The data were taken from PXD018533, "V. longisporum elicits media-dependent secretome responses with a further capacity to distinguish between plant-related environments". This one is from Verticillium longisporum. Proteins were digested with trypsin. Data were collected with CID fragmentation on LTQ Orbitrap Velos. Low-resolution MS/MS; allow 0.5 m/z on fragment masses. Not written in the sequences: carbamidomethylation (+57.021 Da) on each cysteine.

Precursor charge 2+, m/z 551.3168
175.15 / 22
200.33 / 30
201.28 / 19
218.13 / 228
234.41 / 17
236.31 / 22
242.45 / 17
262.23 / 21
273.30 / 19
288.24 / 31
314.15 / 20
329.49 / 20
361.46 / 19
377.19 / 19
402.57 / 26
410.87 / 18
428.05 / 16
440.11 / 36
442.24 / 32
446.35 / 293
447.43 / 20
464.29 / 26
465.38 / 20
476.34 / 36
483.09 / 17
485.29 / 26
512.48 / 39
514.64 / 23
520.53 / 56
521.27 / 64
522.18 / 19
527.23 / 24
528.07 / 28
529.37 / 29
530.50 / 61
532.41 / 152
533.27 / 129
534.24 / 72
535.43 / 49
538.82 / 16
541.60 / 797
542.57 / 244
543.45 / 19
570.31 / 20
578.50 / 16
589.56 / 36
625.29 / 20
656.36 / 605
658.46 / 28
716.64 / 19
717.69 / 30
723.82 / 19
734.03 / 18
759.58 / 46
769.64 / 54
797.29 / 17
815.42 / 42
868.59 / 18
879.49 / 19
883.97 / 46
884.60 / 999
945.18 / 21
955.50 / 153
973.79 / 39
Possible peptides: {"RAIVTDLDAK": 0.99}
Calculated mass: 1100.6190 Da
Mass error: +0.1 ppm
Explained intensity: 46%
Neutral mass: 1100.619 Da
Ions assigned:
175.15 / 22 <unassigned>
200.33 / 30 <unassigned>
201.28 / 19 <unassigned>
218.13 / 228 <y2>
234.41 / 17 <unassigned>
236.31 / 22 <unassigned>
242.45 / 17 <unassigned>
262.23 / 21 <unassigned>
273.30 / 19 <unassigned>
288.24 / 31 <unassigned>
314.15 / 20 <unassigned>
329.49 / 20 <unassigned>
361.46 / 19 <unassigned>
377.19 / 19 <unassigned>
402.57 / 26 <unassigned>
410.87 / 18 <unassigned>
428.05 / 16 <unassigned>
440.11 / 36 <unassigned>
442.24 / 32 <unassigned>
446.35 / 293 <y4>
447.43 / 20 <y4 13C>
464.29 / 26 <unassigned>
465.38 / 20 <unassigned>
476.34 / 36 <unassigned>
483.09 / 17 <unassigned>
485.29 / 26 <unassigned>
512.48 / 39 <unassigned>
514.64 / 23 <unassigned>
520.53 / 56 <unassigned>
521.27 / 64 <unassigned>
522.18 / 19 <unassigned>
527.23 / 24 <unassigned>
528.07 / 28 <unassigned>
529.37 / 29 <unassigned>
530.50 / 61 <unassigned>
532.41 / 152 <unassigned>
533.27 / 129 <unassigned>
534.24 / 72 <unassigned>
535.43 / 49 <unassigned>
538.82 / 16 <unassigned>
541.60 / 797 <unassigned>
542.57 / 244 <unassigned>
543.45 / 19 <unassigned>
570.31 / 20 <unassigned>
578.50 / 16 <unassigned>
589.56 / 36 <unassigned>
625.29 / 20 <unassigned>
656.36 / 605 <b6>
658.46 / 28 <unassigned>
716.64 / 19 <unassigned>
717.69 / 30 <unassigned>
723.82 / 19 <unassigned>
734.03 / 18 <unassigned>
759.58 / 46 <unassigned>
769.64 / 54 <b7>
797.29 / 17 <unassigned>
815.42 / 42 <unassigned>
868.59 / 18 <unassigned>
879.49 / 19 <unassigned>
883.97 / 46 <unassigned>
884.60 / 999 <b8>
945.18 / 21 <unassigned>
955.50 / 153 <b9>
973.79 / 39 <unassigned>